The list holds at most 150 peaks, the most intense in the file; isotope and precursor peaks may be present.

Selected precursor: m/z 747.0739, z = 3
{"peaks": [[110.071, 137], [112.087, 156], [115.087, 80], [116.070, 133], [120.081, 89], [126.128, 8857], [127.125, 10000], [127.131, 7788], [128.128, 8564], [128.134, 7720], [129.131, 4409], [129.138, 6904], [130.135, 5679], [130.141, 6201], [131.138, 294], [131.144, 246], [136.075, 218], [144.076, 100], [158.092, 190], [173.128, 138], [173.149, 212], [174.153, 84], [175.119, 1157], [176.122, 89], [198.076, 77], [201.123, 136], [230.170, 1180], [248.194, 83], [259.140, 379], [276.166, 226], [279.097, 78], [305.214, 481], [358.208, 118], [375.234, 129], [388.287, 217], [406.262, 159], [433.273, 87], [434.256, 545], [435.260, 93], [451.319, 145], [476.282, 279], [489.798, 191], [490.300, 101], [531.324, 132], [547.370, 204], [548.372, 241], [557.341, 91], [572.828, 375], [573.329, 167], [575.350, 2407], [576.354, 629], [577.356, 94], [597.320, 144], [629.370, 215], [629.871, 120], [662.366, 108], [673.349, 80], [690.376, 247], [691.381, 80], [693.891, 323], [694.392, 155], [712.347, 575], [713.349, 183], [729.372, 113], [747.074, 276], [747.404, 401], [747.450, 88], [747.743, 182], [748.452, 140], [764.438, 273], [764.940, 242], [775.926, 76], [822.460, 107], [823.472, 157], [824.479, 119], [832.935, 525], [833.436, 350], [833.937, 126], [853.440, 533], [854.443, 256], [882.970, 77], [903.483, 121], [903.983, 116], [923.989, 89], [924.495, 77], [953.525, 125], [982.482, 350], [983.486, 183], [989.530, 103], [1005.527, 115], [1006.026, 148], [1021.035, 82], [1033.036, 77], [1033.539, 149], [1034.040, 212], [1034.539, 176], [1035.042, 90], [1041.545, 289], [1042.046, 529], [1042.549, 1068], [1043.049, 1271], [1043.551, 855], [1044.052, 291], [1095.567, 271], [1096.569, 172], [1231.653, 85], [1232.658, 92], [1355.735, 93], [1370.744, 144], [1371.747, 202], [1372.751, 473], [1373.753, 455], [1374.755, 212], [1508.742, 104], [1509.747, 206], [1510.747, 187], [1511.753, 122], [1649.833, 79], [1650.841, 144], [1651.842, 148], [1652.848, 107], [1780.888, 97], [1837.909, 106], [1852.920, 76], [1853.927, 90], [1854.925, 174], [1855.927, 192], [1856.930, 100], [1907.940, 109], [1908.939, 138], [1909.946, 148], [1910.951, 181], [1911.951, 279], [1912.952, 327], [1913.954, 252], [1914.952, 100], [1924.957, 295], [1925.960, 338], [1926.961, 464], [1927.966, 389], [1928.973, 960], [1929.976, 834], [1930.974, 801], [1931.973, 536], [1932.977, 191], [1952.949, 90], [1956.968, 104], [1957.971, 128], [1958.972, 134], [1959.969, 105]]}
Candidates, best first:
  [TMTpro]-EYDK[TMTpro]LEYDVTVTR 0.99
Modified residues: a TMTpro tag on the N-terminus and a TMTpro tag on K4
Monoisotopic mass: 2238.2029 Da
Mass error: -1.4 ppm
Cleavages seen: 12 of 12
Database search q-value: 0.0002
Neutral mass: 2238.200 Da
Stretches of unproven order: none
Peak annotations: 112.09 imm(R-NH3), 126.13 reporter ion, 127.13 reporter ion, 127.13 reporter ion, 128.13 reporter ion, 128.13 reporter ion, 129.13 reporter ion, 129.14 reporter ion, 130.14 reporter ion, 130.14 reporter ion, 131.14 reporter ion, 131.14 reporter ion, 136.08 imm(Y), 158.09 y1-NH3, 173.13 VT-CO internal, 175.12 y1, 176.12 y1 isotope, 201.12 VT internal, 259.14 y2-NH3, 276.17 y2, 279.10 YD internal, 305.21 tag ion, 358.21 y3-NH3, 375.23 y3, 406.26 a1, 434.26 b1, 435.26 b1 isotope, 476.28 y4, 557.34 y5-H2O, 572.83 b4++, 573.33 b4++ isotope, 575.35 y5, 576.35 y5 isotope, 577.36 y5 2nd isotope, 597.32 b2, 629.37 b5++, 629.87 b5++ isotope, 673.35 y6-NH3, 690.38 y6, 691.38 y6 isotope, 693.89 b6++, 694.39 b6++ isotope, 712.35 b3, 713.35 b3 isotope, 747.07 precursor+++, 747.40 precursor+++ isotope, 747.74 precursor+++ 2nd isotope, 764.44 y10++, 764.94 y10++ isotope, 824.48 YDK[TMTpro]L internal, 832.94 b8++, 833.44 b8++ isotope, 833.94 b8++ 2nd isotope, 853.44 y7, 854.44 y7 isotope, 903.48 y12++, 903.98 y12++ isotope, 923.99 b10-H2O++, 924.50 b10-H2O++ isotope, 982.48 y8, 983.49 y8 isotope, 1095.57 y9, 1096.57 y9 isotope

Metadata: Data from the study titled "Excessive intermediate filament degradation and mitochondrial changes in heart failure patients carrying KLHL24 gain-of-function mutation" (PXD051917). The material is from Homo sapiens. Cardiomyocytes were lysed in SDS, reduced, alkylated, digested with trypsin, labelled with TMTpro, pooled and split into 20 high-pH fractions. FFPE heart tissue was digested label-free. Both were run on nanoLC C18 with Orbitrap Exploris 480 DDA. Protease: trypsin. Fragmentation: HCD; instrument: Orbitrap Exploris 480.